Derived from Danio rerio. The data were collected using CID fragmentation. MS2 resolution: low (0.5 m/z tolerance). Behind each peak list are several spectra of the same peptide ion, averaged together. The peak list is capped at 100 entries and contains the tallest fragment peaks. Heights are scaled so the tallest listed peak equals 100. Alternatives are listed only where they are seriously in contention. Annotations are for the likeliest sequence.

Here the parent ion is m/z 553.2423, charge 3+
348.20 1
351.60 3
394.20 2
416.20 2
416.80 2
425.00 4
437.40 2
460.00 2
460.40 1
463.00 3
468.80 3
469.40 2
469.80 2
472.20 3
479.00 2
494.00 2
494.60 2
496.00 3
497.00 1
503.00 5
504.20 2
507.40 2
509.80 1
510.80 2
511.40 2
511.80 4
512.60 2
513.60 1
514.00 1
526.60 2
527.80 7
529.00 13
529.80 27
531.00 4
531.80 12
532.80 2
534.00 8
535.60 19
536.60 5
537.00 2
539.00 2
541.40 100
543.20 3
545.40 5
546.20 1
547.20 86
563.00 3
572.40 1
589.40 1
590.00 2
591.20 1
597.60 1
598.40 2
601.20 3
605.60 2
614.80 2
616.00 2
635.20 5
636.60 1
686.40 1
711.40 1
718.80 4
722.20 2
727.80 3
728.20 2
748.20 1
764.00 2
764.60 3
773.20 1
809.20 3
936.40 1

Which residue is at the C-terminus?
Lysine (K).

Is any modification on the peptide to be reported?
Yes, modified as follows: oxidation on M8.

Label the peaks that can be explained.
y4 = 463.00; y5 +A = 534.00; y6 +T = 635.20; y8 +SS = 809.20; y10++ +TM(+15.99) = 529.00; b6 = 601.20; p-H2O+++ = 547.20

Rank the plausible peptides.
{"VSGWGNTM(+15.99)SSTADSNK": 0.99}

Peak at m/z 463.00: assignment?
m/z 463.00 is identified as y4, representing the last 4 residues (DSNK), charge 1+.

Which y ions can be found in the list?
y4, y5, y6, y8 and y10.

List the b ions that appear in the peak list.
b6.